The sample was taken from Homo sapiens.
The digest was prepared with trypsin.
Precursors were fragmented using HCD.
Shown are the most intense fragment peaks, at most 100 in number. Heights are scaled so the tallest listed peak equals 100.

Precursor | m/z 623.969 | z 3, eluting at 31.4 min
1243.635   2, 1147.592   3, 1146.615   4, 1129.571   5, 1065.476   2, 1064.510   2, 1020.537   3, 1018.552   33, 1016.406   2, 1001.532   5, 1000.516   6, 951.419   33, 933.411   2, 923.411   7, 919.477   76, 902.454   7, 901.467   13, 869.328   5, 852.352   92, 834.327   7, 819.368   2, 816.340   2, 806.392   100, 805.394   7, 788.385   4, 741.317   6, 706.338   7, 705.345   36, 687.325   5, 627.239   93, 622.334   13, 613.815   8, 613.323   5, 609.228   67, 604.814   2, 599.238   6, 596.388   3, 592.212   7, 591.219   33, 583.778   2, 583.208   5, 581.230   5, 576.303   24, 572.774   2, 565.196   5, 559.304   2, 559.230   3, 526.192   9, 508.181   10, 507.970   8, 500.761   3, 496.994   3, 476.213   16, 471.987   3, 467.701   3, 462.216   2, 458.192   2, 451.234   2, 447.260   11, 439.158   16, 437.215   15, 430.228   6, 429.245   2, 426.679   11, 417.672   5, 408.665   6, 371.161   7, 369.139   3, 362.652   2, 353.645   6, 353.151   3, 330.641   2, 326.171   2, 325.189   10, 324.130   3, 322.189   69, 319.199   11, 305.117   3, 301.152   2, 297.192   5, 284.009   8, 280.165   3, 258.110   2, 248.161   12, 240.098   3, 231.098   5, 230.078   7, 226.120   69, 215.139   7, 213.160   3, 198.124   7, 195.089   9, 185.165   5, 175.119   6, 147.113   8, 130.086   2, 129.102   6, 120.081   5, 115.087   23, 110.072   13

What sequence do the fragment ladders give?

With a charge of 3+, the precursor at m/z 623.969 amounts to 1868.885 Da as a neutral molecule.

y ions in order from the C-terminus, measured from water plus a proton (19.018):
y1 147.113: +128.095 = K
y2 248.161: +101.048 = T
y3 319.199: +71.038 = A
y4 447.260: +128.061 = Q
y5 576.303: +129.043 = perhaps E
y6 705.345: +129.042 = E
y7 806.392: +101.047 = T
y8 919.477: +113.085 = L/I
y9 1018.552: +99.075 = V
y10 1146.615: +128.063 = Q
Between the last y ion and the whole peptide (MH+): 723.28 = an unassigned stretch

The b series goes from the N-terminus, and its starting value is a proton (1.007):
b2 195.089: +194.082 = a gap consistent with G + H
b3 324.130: +129.041 = E
b4 439.158: +115.028 = D
b5 526.192: +87.034 = S
b6 627.239: +101.047 = T
b8 852.352: +225.113 = a gap consistent with P + Q
b9 951.419: +99.067 = V
b10 1064.510: +113.091 = L/I

b 627.239 plus y 1146.615 differs from the neutral mass plus two protons by 97.05 = P

Result: [gap 194.082]EDSTPQVLTE[gap 129.043]QATK, incomplete where a mass is shown. Mass does not tell L from I, so L stands for either.

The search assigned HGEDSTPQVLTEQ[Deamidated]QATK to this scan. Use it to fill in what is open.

- HG: calculated 194.080, observed 194.082
- Q[Deamidated]: calculated 129.043, observed 129.043
Peptide mass: 1868.875 Da (calculated).

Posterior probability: 98%
Labelled peaks:
147.113: y1
248.161: y2
319.199: y3
447.260: y4
576.303: y5
705.345: y6
806.392: y7
919.477: y8
1018.552: y9
1146.615: y10
622.334: y11++
195.089: b2
324.130: b3
439.158: b4
526.192: b5
627.239: b6
362.652: b7++
852.352: b8
426.679: b8++
951.419: b9
476.213: b9++
1064.510: b10
129.102: y1-H2O
130.086: y1-NH3
429.245: y4-H2O
430.228: y4-NH3
687.325: y6-H2O
788.385: y7-H2O
901.467: y8-H2O
902.454: y8-NH3
451.234: y8-H2O++
1001.532: y9-NH3
1129.571: y10-NH3
613.323: y11-H2O++
613.815: y11-NH3++
508.181: b5-H2O
609.228: b6-H2O
305.117: b6-H2O++
353.645: b7-H2O++
417.672: b8-H2O++
933.411: b9-H2O
467.701: b9-NH3++
185.165: int(VL-CO)
198.124: int(PQ-CO)
213.160: int(VL)
215.139: int(LT)
226.120: int(PQ)
231.098: int(TE)
258.110: int(Q[Deamidated]Q)
301.152: int(QAT)
325.189: int(PQV)
458.192: int(EQ[Deamidated]QA)
110.072: imm. H